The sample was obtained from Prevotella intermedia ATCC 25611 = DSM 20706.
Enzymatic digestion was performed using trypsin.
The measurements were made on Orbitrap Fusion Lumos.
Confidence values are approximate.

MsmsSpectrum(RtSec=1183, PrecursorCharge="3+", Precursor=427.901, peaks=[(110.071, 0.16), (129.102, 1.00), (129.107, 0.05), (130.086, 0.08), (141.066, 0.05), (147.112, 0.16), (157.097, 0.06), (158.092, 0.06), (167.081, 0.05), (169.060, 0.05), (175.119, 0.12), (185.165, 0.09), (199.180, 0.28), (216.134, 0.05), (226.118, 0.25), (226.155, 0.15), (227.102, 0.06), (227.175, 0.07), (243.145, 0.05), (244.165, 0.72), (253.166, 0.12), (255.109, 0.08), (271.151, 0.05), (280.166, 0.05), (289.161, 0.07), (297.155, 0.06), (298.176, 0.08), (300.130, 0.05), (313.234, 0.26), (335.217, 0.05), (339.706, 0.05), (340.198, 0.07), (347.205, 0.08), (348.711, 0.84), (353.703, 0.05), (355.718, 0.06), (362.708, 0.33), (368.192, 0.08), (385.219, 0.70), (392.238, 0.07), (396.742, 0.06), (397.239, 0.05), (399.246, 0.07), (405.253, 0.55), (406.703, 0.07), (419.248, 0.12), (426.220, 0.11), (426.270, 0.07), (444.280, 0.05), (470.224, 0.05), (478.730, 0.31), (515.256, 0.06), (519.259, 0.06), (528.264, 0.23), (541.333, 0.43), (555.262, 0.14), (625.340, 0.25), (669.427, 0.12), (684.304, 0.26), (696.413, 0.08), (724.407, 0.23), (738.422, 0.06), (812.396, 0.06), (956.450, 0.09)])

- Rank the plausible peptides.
  LIVGSKEEHNR (0.99)

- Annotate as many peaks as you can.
  110.071 [H immonium] | 158.092 [y1-NH3] | 175.119 [y1] | 199.180 [a2] | 227.175 [b2] | 271.151 [y2-H2O] | 289.161 [y2] | 406.703 [y6²⁺] | 426.220 [y3] | 478.730 [y8²⁺] | 519.259 [y9-H2O²⁺] | 528.264 [y9²⁺] | 555.262 [y4] | 684.304 [y5] | 812.396 [y6] | 956.450 [y8]